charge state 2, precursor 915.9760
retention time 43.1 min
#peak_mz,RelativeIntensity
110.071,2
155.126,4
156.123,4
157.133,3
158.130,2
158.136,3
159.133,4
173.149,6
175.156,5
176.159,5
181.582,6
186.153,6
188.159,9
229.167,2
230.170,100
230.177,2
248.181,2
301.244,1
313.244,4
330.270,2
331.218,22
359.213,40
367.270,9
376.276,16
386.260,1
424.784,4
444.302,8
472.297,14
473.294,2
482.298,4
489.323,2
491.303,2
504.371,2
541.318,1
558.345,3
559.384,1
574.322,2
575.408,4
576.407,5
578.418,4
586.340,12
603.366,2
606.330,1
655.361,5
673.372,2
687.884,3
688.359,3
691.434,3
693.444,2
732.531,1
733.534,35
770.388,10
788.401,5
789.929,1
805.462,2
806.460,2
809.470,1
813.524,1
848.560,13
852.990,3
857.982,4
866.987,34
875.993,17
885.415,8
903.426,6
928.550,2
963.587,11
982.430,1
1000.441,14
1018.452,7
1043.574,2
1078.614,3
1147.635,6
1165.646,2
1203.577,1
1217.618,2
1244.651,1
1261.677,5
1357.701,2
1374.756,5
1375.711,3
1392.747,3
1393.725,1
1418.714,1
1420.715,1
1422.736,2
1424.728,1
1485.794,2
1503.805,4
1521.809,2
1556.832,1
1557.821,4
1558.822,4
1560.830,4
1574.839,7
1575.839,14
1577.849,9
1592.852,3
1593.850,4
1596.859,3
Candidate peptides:
  [TMT6plex]-ELNS[Phospho]DDDK[TMT6plex]K[TMT6plex]: high
Modifications: a TMT 6/10/11-plex tag on the N-terminus, phosphorylation on S4, a TMT 6/10/11-plex tag on K8 and a TMT 6/10/11-plex tag on K9 | Chemical formula: C66[13C]12H131N15[15N]3O29P | Mass error: -0.3 ppm | Share of listed intensity explained: 60% | Cleavages seen: 8 of 8 | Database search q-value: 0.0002 | Taxon: Plasmodium falciparum | Precursor neutral mass: 1829.937 Da | Order not fixed by the main ion series: none
Fragment annotation: tag ion at 230.170, a1+ at 331.218, b1+ at 359.213, y1+ at 376.276, a2+ at 444.302, b2+ at 472.297, y4-H2O++ at 473.294, y4++ at 482.298, a3+ at 558.345, y6-H3PO4++ at 574.322, b3+ at 586.340, b4-H3PO4+ at 655.361, y8-H3PO4++ at 687.884, y2+ at 733.534, b5-H3PO4+ at 770.388, y3+ at 848.560, p-H3PO4++ at 866.987, b6-H3PO4+ at 885.415, y4+ at 963.587, b7-H3PO4+ at 1000.441, y5+ at 1078.614, y6-H3PO4+ at 1147.635, y7-H3PO4+ at 1261.677, b8-H3PO4+ at 1357.701, y8-H3PO4+ at 1374.756

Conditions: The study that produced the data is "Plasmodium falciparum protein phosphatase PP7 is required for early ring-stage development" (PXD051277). The biological material was derived from Plasmodium falciparum 3D7. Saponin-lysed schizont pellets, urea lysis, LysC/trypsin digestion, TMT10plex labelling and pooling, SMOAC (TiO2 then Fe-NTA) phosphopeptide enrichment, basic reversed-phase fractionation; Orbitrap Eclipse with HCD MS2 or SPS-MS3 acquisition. Recorded for this sample: strain: 3D7 DiCre PP7-HA:loxP; material: schizonts (saponin-lysed parasite pellet); medium: RPMI 1640 with Albumax II in human erythrocytes; extract: SMOAC phosphopeptide enrichment, basic reversed-phase fractionation; tmt channels: vehicle (DMSO) vs rapamycin-induced PP7 disruption, 5 each; fraction: fraction 4. Peptides were generated by digestion with trypsin. The mass spectrometer used was Orbitrap Eclipse, with HCD as the fragmentation method.